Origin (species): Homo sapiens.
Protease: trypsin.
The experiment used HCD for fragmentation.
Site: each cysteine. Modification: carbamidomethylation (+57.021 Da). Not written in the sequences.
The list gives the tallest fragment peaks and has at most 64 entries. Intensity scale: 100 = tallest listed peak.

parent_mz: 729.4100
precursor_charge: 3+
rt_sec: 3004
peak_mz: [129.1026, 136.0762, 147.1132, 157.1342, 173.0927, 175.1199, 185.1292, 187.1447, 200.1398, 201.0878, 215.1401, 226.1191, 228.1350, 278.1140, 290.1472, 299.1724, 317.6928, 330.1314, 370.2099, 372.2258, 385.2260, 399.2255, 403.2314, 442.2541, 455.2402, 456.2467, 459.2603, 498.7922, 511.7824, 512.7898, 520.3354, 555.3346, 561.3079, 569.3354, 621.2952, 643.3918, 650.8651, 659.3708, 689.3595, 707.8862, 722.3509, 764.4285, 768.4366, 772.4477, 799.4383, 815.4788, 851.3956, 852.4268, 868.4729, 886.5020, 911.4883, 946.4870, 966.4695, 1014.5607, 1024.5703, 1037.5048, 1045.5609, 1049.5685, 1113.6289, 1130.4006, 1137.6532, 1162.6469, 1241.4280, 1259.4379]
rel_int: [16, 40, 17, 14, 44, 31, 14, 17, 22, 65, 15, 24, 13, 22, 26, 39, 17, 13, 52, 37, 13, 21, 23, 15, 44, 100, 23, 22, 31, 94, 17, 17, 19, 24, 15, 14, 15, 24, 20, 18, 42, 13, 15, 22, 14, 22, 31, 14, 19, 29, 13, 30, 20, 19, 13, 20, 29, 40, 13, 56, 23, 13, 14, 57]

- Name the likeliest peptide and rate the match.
  * RLIHNYNLIYNLSLSPQK (very high)

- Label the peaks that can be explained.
  129.1026 → y1-H2O
136.0762 → imm. Y
147.1132 → y1
317.6928 → b5^2
372.2258 → y3
399.2255 → b6^2
456.2467 → b7^2
459.2603 → y4
512.7898 → b8^2
520.3354 → b4
569.3354 → b9^2
650.8651 → b10^2
659.3708 → y6
707.8862 → b11^2
764.4285 → b12^2
772.4477 → y7
799.4383 → b13-NH3^2
886.5020 → y8
911.4883 → b7
1024.5703 → b8
1049.5685 → y9
1137.6532 → b9
1162.6469 → y10

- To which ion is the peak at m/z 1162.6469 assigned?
  m/z 1162.6469 is assigned as y10, that is, the last 10 residues (IYNLSLSPQK), charge 1+.

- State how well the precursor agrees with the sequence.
  Theoretical m/z 729.4075; mass error +3.4 ppm.

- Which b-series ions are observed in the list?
  b4, b5, b6, b7, b8, b9, b10, b11 and b12.